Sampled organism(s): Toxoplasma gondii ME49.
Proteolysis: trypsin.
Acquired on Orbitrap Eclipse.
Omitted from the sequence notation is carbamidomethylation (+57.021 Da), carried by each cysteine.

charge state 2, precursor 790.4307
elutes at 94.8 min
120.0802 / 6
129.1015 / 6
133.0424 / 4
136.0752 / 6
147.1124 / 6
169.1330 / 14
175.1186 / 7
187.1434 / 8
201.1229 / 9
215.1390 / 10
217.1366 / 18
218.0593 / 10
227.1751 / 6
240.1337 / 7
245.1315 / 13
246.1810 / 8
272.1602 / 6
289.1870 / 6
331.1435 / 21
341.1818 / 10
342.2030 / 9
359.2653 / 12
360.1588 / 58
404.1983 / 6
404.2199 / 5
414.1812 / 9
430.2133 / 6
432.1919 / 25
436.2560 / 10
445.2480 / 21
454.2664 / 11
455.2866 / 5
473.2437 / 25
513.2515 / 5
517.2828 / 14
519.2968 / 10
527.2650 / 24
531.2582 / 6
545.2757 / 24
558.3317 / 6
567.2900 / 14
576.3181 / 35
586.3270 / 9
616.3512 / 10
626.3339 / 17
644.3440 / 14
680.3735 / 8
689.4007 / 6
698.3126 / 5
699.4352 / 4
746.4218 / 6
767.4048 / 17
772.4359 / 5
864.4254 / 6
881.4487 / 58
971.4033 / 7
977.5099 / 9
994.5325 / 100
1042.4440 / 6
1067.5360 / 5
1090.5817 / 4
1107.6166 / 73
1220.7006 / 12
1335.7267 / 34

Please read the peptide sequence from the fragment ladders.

Charge 2+ and m/z 790.4307 put the neutral mass of the precursor at 1578.847 Da.

Here is the y series, read from the C-terminus and starting from water plus a proton (19.018):
y1 175.1186: +156.1008 = R
y? 567.2900: +392.1714 = a gap, not read here
y? 680.3735: +113.0835 = L/I
y? 767.4048: +87.0313 = S
y? 881.4487: +114.0439 = N
y? 994.5325: +113.0838 = L/I
y? 1107.6166: +113.0841 = L/I
y? 1220.7006: +113.0840 = L/I
y? 1335.7267: +115.0261 = D
Subtracting the last y ion from MH+: 244.13 = a gap that may be F + P, or L/I + M (this step gives no order)

Starting from a proton (1.007), the b series reads from the N-terminus:
b2 245.1315: +244.1242 = a gap that may be F + P, or L/I + M (this step gives no order)
b3 360.1588: +115.0273 = D
b4 473.2437: +113.0849 = L/I
b5 586.3270: +113.0833 = L/I

Reading, N- to C-terminus: <244.1242>DLLLNSL<392.1714>R (unresolved stretches are given as masses). L is written for L/I.

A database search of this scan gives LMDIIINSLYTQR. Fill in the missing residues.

244.1242: LM, 244.125 by calculation
392.1714: YTQ, 392.170 by calculation
Calculated mass 1578.844 Da; observed 1578.847 Da.

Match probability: 0.99
Fragment annotation:
m/z 175.1186: y1
m/z 567.2900: y4
m/z 680.3735: y5
m/z 767.4048: y6
m/z 881.4487: y7
m/z 994.5325: y8
m/z 1107.6166: y9
m/z 1220.7006: y10
m/z 1335.7267: y11
m/z 245.1315: b2
m/z 360.1588: b3
m/z 473.2437: b4
m/z 586.3270: b5
m/z 864.4254: y7-NH3
m/z 977.5099: y8-NH3
m/z 1090.5817: y9-NH3
m/z 217.1366: a2
m/z 445.2480: a4
m/z 558.3317: a5
m/z 201.1229: int SL
m/z 227.1751: int II
m/z 342.2030: int DII
m/z 455.2866: int DIII
m/z 136.0752: Imm-Y